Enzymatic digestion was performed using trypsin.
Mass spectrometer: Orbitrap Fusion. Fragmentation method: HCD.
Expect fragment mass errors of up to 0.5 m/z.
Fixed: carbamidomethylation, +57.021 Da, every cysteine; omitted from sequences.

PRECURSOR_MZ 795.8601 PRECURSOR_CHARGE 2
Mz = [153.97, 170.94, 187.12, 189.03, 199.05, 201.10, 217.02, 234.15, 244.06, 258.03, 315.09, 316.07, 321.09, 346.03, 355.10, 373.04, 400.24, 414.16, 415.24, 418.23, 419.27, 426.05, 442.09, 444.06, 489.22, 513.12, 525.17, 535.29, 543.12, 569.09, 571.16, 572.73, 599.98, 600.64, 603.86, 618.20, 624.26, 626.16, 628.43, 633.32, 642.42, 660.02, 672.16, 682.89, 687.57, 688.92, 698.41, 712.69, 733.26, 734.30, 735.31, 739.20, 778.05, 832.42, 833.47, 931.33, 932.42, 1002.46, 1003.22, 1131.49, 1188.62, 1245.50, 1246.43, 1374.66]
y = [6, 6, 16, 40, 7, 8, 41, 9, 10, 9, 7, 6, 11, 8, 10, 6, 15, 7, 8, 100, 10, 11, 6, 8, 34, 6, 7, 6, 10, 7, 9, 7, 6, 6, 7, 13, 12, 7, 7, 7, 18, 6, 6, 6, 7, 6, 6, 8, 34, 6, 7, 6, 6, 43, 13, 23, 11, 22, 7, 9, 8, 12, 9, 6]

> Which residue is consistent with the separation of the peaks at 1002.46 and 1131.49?
gap=129.03; residue=glutamate (E); residue mass=129.04

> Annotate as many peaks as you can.
234.15 is y2, 321.09 is y3, 418.23 is y4, 489.22 is y5, 618.20 is y6, 733.26 is y7, 832.42 is y8, 931.33 is y9, 1002.46 is y10, 1131.49 is y11, 1188.62 is y12, 1245.50 is y13, 1374.66 is y14, 217.02 is b2, 346.03 is b3, 400.24 is y4-18, 199.05 is b2-18, 442.09 is b5-18, 571.16 is b6-18, 189.03 is a2, 419.27 is y4 13C, 734.30 is y7 13C, 833.47 is y8 13C, 932.42 is y9 13C, 1246.43 is y13 13C

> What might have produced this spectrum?
SEEGGEAVVDEAPSSK [0.99]

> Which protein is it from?
Transcription factor SPATULA (SPT, Q9FUA4), residues 169 to 184; it is shared, with other genes numbering 3.

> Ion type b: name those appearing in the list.
b2 and b3.

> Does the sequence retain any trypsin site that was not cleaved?
None.